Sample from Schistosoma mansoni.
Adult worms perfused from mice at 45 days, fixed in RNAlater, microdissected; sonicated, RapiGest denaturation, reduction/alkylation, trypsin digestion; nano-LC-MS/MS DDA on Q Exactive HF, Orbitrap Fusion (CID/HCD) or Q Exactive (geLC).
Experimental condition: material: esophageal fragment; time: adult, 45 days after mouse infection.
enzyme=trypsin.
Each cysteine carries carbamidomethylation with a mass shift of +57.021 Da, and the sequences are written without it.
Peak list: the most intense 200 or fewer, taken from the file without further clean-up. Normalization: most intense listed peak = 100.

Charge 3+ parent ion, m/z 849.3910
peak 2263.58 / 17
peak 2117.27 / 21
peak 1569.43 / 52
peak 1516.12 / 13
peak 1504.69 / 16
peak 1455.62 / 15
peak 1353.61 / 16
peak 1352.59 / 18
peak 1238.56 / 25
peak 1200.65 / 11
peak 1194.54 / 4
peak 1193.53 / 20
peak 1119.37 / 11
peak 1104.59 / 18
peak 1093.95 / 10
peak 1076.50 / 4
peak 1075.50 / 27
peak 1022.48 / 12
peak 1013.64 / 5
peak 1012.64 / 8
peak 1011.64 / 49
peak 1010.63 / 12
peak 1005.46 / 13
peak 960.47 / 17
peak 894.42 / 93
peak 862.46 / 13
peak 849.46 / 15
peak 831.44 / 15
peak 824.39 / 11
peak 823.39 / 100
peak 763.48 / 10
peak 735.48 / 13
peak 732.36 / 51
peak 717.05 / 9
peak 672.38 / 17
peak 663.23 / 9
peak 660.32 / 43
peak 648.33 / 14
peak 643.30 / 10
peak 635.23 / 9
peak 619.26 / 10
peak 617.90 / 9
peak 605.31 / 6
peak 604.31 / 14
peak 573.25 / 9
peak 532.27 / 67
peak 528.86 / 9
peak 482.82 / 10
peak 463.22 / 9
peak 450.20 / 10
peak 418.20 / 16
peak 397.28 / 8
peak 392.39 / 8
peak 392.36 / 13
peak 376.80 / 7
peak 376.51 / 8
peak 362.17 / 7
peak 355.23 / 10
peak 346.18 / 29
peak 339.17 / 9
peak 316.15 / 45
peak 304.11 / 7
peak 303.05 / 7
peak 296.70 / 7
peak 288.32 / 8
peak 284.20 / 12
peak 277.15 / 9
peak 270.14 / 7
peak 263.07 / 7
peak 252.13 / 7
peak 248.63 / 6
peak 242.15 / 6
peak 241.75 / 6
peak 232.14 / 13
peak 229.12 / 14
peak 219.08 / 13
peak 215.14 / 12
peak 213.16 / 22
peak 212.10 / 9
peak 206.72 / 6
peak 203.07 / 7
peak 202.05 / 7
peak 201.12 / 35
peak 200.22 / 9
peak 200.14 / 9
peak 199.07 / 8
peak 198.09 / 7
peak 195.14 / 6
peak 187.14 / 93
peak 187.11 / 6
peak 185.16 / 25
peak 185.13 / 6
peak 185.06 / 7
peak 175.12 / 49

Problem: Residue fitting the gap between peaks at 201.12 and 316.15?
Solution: Observed 115.03, residue mass 115.03, matched to aspartate (D).

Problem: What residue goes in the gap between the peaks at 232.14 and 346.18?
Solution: The spacing of 114.04 matches asparagine (N), whose residue mass is 114.04.

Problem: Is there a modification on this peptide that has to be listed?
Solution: Yes. The peptide carries the following: oxidation on M12.

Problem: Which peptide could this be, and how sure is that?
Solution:
* SLDSTDVFILDM(ox)GNQAYQWNGR (confident)

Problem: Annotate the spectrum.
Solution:
  175.12 y1
  201.12 b2
  232.14 y2
  304.11 internal-DST
  316.15 b3
  346.18 y3
  362.17 internal-DVF
  463.22 internal-TDVF
  532.27 y4
  619.26 b6
  643.30 y5-NH3
  660.32 y5
  823.39 y6
  824.39 y6 M+1
  894.42 y7
  960.47 b9-H2O
  1005.46 y8-NH3
  1022.48 y8
  1193.53 y10
  1194.54 y10 M+1
  1455.62 y12
  1504.69 y13-CH4SO
Probable co-eluting peptide: IVAIAEELNQLNYDEVQSVNER (3+, m/z 849.43): b2 213.16, b3 284.20, b4 397.28, y3 418.20, y5 604.31, y6 732.36, y9 1075.50, y10 1238.56